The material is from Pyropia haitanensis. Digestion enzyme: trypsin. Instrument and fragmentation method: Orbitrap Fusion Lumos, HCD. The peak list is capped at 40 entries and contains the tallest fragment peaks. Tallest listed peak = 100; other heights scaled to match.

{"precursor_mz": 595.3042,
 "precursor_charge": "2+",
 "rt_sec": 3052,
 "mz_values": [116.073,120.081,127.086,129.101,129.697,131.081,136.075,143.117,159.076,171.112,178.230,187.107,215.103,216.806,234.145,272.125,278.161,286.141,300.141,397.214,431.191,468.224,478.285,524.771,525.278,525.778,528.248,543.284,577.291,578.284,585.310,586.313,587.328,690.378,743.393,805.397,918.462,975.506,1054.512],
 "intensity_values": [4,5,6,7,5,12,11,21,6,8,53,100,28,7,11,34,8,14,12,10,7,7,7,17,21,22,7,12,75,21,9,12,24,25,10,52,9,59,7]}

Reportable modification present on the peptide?
No, none.

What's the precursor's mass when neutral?
By the relation M = (m/z − 1.00728) × 2, M is 1188.594 Da.

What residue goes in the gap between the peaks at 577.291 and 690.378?
It works out to 113.087, which fits leucine or isoleucine (L/I) (residue mass 113.084).

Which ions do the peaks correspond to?
129.101 y1-H2O, 143.117 internal GI-CO, 171.112 internal GI, 187.107 a2, 215.103 b2, 272.125 b3, 286.141 internal GID, 300.141 internal PAM, 577.291 y5, 690.378 y6, 805.397 y7, 975.506 y9

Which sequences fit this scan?
DVGIDLPAMMK
P(correct): 0.99